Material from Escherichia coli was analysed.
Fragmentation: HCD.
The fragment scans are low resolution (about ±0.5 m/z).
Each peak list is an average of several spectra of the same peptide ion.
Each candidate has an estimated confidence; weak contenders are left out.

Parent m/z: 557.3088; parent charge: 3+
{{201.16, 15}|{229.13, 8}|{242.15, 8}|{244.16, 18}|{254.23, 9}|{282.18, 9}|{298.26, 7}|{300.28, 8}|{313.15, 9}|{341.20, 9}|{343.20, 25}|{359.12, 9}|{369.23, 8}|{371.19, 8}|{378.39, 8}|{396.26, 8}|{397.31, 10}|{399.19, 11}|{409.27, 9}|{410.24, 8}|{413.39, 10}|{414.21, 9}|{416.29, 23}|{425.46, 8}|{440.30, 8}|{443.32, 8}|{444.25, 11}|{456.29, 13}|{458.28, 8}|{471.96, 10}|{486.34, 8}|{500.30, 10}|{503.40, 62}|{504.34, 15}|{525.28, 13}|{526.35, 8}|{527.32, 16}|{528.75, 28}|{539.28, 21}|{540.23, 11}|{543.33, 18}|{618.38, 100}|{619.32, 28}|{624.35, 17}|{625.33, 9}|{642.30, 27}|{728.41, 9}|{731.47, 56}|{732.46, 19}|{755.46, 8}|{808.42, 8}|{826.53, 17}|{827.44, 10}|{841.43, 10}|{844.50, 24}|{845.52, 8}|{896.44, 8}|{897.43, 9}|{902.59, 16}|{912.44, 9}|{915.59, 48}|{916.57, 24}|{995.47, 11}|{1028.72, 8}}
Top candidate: EAVN[+0.9840]QVIALLDSGALR, very high, 99%
Mods: deamidation on N4 | Calculated monoisotopic mass: 1668.9046 Da | Species: Escherichia coli | Residues the ladder does not order: E1-A2, N4-Q5, G13-R16
Peaks accounted for: [(201.16, "b2"), (282.18, "b3-H2O"), (300.28, "b3"), (416.29, "y4"), (458.28, "y9++"), (486.34, "y5-NH3"), (503.40, "y5"), (504.34, "y5 iso1"), (525.28, "b5-H2O"), (543.33, "b5"), (618.38, "y6"), (619.32, "y6 iso1"), (624.35, "b6-H2O"), (642.30, "b6"), (731.47, "y7"), (732.46, "y7 iso1"), (755.46, "b7"), (826.53, "b8"), (827.44, "b8 iso1"), (844.50, "y8"), (845.52, "y8 iso1"), (915.59, "y9"), (916.57, "y9 iso1"), (1028.72, "y10")]